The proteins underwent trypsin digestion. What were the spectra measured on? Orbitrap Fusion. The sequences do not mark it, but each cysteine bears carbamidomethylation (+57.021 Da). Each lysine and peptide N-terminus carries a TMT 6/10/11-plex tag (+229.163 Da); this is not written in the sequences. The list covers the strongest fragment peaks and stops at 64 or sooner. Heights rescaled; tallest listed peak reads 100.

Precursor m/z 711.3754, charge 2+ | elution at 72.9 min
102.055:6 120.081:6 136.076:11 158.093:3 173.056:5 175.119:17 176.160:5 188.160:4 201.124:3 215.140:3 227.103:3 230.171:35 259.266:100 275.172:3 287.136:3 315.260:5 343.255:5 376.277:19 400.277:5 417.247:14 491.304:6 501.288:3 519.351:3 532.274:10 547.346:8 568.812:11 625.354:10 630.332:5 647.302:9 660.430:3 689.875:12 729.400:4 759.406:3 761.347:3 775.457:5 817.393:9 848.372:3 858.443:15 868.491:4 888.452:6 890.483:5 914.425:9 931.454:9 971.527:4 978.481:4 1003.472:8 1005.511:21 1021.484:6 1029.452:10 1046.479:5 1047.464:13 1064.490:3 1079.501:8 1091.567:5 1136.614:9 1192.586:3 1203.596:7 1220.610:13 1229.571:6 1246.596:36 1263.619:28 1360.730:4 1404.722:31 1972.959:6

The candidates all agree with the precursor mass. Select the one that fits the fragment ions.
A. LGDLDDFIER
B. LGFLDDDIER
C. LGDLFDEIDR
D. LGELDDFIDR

It is B, LGFLDDDIER. Number of matched b and y ions: 7 for A, 12 for B, 8 for C and 4 for D.

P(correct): 99%
Ions assigned: Imm-E 102.055 | Imm-F 120.081 | y1-NH3 158.093 | y1 175.119 | whole tag 230.171 | y2-NH3 287.136 | a1 315.260 | b1 343.255 | b2 400.277 | y3 417.247 | a3 519.351 | y4 532.274 | b3 547.346 | y5 647.302 | b4 660.430 | b5 775.457 | b6 890.483 | b7 1005.511 | y9 1079.501